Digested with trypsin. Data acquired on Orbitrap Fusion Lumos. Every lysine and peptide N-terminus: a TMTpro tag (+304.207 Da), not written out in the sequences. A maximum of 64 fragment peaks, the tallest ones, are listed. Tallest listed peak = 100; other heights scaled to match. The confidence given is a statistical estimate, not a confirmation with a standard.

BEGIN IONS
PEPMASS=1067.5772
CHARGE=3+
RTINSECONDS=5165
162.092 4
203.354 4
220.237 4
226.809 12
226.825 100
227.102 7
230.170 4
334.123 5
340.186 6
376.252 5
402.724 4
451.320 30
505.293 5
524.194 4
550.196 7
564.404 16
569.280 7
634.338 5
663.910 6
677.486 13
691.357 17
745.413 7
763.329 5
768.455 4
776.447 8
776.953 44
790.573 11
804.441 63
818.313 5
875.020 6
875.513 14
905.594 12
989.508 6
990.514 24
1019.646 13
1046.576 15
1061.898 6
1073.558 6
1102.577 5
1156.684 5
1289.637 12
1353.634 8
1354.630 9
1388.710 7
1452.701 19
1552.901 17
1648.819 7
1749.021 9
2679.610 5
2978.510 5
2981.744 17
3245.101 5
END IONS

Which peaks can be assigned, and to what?
y1 +K (451.320) | y2 +I (564.404) | y3 +L (677.486) | y4 +L (790.573) | y5 +D (905.594) | y6 +N (1019.646) | y7 +H (1156.684) | y9++ +LG (663.910) | y11 +PE (1552.901) | y11++ (776.953) | y13 +PV (1749.021) | y13++ (875.020) | b1 +A (376.252) | b2 +E (505.293) | b3 +E (634.338) | b4 +G (691.357) | b5 +I (804.441) | b6 +W (990.514) | b9 +M(+15.99)TD (1353.634) | b10 +V (1452.701) | b12 +PV (1648.819) | b7-CH4SO (1073.558) | b9-CH4SO (1289.637) | a5 (776.447) | precursor-NH3+++ (1061.898) | PE internal (227.102) | WM(+15.99) internal (334.123) | PEL internal (340.186) | WM(+15.99)TD internal (550.196) | b9 M+1 (1354.630)

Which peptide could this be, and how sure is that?
AEEGIWM(+15.99)TDVPVPELGHNDLLIK (near certain)

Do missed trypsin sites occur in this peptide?
There are none.

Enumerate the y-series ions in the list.
y1, y2, y3, y4, y5, y6, y7, y9, y11 and y13.

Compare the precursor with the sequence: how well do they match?
Compared with the calculated m/z (1067.5768), the error amounts to +0.4 ppm.